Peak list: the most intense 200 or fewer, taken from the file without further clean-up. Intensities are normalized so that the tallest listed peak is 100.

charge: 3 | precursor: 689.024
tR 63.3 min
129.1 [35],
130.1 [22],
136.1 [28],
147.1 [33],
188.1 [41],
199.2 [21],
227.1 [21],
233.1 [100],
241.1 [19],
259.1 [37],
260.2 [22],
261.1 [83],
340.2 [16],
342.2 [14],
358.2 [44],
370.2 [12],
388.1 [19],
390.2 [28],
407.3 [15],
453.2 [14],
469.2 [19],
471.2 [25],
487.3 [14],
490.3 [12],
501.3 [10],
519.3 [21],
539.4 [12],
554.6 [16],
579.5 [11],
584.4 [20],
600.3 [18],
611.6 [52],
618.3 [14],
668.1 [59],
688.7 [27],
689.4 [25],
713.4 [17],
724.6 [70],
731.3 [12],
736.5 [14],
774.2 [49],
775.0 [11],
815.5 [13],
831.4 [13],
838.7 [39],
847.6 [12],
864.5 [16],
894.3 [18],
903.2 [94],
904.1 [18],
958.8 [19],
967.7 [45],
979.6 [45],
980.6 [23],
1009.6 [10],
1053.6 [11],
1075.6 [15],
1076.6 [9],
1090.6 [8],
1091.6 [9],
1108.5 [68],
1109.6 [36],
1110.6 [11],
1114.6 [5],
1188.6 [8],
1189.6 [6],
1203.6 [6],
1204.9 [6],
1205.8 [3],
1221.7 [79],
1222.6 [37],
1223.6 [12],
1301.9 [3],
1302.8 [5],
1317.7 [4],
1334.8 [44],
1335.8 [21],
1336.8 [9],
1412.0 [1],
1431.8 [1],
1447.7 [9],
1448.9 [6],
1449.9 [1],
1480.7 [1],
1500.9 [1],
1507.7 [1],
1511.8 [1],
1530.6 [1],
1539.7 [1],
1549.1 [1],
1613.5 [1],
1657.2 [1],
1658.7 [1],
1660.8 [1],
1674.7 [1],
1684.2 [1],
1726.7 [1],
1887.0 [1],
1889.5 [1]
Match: MEEEVLLLEDQNSKFIK (confidence 0.99)
Formula: C91H149N21O31S; Calculated monoisotopic mass: 2064.0449 Da; Bond coverage: 15 of 16; Organism: Mus musculus; Neutral mass: 2064.050 Da
Matched peaks: y1 (147.1), y2 (260.2), y3 (407.3), y6 (736.5), y7 (864.5), y8 (979.6), y8++ (490.3), y9 (1108.5), y9++ (554.6), y9+++ (370.2), y10 (1221.7), y10++ (611.6), y11 (1334.8), y11++ (668.1), y12 (1447.7), y12++ (724.6), y13++ (774.2), y14++ (838.7), y15++ (903.2), y16++ (967.7), b2 (261.1), b3 (390.2), b4 (519.3), b5 (618.3), b6 (731.3), b13 (1530.6), b14 (1658.7), y1-H2O (129.1), y7-NH3 (847.6), y9-H2O (1090.6), y9-NH3 (1091.6), y10-H2O (1203.6), y11-NH3 (1317.7), y16-H2O++ (958.8), b5-H2O (600.3), a2 (233.1), b12-H2O++ or b6-H2O (713.4), y8 13C (980.6), y9 13C (1109.6), y10 13C (1222.6), y11 13C (1335.8), y12 13C (1448.9)

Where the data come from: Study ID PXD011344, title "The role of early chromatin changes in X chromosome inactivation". The sample is from Mus musculus. Recorded for this sample: strain: TX1072 female embryonic stem cell line or derived clone; material: embryonic stem cell nuclear extract; extract: anti-FLAG immunoprecipitation, on-bead digest. The proteins underwent trypsin digestion. MS2 spectra: HCD, acquired on Orbitrap Fusion. Expect fragment mass errors of up to 0.5 m/z.